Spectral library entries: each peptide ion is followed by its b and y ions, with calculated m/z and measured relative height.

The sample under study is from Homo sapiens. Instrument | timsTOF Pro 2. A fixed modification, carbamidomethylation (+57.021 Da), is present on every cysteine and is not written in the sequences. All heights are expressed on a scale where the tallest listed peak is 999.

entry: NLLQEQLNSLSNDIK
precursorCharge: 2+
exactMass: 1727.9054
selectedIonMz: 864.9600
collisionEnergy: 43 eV
mzs: [228.134, 260.197, 341.218, 375.224, 469.277, 489.267, 576.299, 598.320, 689.383, 726.378, 776.415, 839.462, 890.458, 1003.542, 1131.600, 1260.643, 1388.702, 1469.723, 1501.786, 1582.807]
intensities: [587, 761, 658, 476, 539, 666, 999, 769, 230, 523, 500, 373, 516, 975, 444, 460, 634, 317, 317, 468]
label: ["b2", "y2", "b3", "y3", "b4", "y4", "y5", "b5", "y6", "b6", "y7", "b7", "y8", "y9", "y10", "y11", "y12", "b13", "y13", "b14"]

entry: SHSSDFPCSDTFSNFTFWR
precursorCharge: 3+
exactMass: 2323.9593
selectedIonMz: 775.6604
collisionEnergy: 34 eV
mzs: [225.098, 305.161, 361.198, 479.233, 508.267, 514.189, 560.704, 609.314, 611.227, 661.258, 704.320, 756.383, 758.310, 784.335, 832.862, 858.833, 870.426, 909.357, 918.341, 957.458, 1005.373, 1104.526, 1120.400, 1205.574, 1221.448]
intensities: [699, 60, 686, 733, 380, 493, 506, 200, 893, 380, 559, 493, 366, 460, 999, 599, 360, 519, 326, 986, 446, 566, 446, 173, 493]
label: ["b2", "y4^2", "y2", "y7^2", "y3", "b5", "b10^2", "y4", "b11^2", "b6", "y11^2", "y5", "b7", "y12^2", "y13^2", "b15^2", "y6", "b16^2", "b8", "y7", "b9", "y8", "b10", "y9", "b11"]

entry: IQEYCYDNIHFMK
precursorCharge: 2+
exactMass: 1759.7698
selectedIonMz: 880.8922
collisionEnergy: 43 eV
mzs: [242.150, 371.193, 425.222, 534.256, 562.281, 675.365, 694.286, 789.408, 857.350, 904.435, 972.377, 1067.498, 1086.420, 1199.504, 1227.529, 1336.563, 1390.592, 1519.634, 1647.693]
intensities: [591, 520, 372, 550, 887, 703, 479, 272, 999, 786, 378, 160, 272, 290, 633, 130, 207, 213, 189]
label: ["b2", "b3", "y3", "b4", "y4", "y5", "b5", "y6", "b6", "y7", "b7", "y8", "b8", "b9", "y9", "b10", "y10", "y11", "y12"]

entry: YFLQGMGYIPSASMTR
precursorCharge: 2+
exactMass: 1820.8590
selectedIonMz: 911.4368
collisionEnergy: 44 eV
mzs: [311.139, 552.282, 740.344, 749.361, 1025.508, 1073.512, 1082.530]
intensities: [301, 471, 607, 221, 369, 999, 255]
label: ["b2", "b4", "b6", "y7", "y9", "b9", "y10"]

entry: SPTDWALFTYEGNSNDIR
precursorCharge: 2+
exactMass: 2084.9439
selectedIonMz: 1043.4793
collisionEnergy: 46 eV
mzs: [288.203, 401.167, 403.230, 517.273, 587.246, 604.305, 658.283, 718.348, 771.367, 775.369, 904.412, 918.436, 1019.483, 1067.475, 1168.523, 1182.547, 1311.589, 1315.591, 1368.611, 1428.675, 1482.654, 1499.713, 1569.686, 1685.792]
intensities: [361, 904, 350, 238, 635, 168, 999, 77, 954, 813, 543, 294, 130, 487, 620, 315, 182, 477, 200, 396, 39, 179, 137, 196]
label: ["y2", "b4", "y3", "y4", "b5", "y5", "b6", "y6", "b7", "y7", "y8", "b8", "b9", "y9", "y10", "b10", "b11", "y11", "b12", "y12", "b13", "y13", "b14", "y14"]

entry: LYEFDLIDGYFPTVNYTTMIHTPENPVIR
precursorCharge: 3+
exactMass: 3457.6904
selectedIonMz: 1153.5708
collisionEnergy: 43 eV
mzs: [406.197, 553.266, 598.367, 668.293, 781.377, 824.462, 893.451, 894.461, 925.510, 993.509, 1009.488, 1042.036, 1066.509, 1115.570, 1197.102, 1229.573, 1283.126, 1339.668, 1586.255]
intensities: [542, 906, 610, 787, 999, 330, 719, 330, 93, 525, 508, 601, 618, 694, 457, 626, 855, 440, 398]
label: ["b3", "b4", "y5", "b5", "b6", "y7", "y15^2", "b7", "y8", "y17^2", "b8", "y18^2", "b9", "y19^2", "y20^2", "b10", "y22^2", "y23^2", "b27^2"]

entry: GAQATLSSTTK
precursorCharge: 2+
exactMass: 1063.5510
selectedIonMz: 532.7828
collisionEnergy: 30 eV
mzs: [257.124, 328.162, 349.208, 429.209, 436.240, 523.272, 636.356, 737.404, 808.441, 936.500]
intensities: [360, 454, 192, 533, 337, 909, 948, 920, 999, 243]
label: ["b3", "b4", "y3", "b5", "y4", "y5", "y6", "y7", "y8", "y9"]

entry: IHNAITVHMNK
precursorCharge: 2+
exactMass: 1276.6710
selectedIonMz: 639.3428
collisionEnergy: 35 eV
mzs: [436.230, 529.255, 549.314, 729.371, 749.430, 842.455, 886.489, 913.492, 1017.530, 1027.535]
intensities: [793, 431, 617, 441, 744, 999, 862, 490, 529, 588]
label: ["b4", "y4", "b5", "y6", "b7", "y7", "b8", "y8", "b9", "y9"]

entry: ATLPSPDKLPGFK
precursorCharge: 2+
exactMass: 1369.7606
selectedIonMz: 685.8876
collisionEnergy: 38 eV
mzs: [448.255, 561.340, 804.461, 810.436, 901.514, 923.520, 988.546, 1085.599, 1198.683]
intensities: [489, 561, 182, 299, 416, 489, 496, 999, 642]
label: ["y4", "y5", "y7", "b8", "y8", "b9", "y9", "y10", "y11"]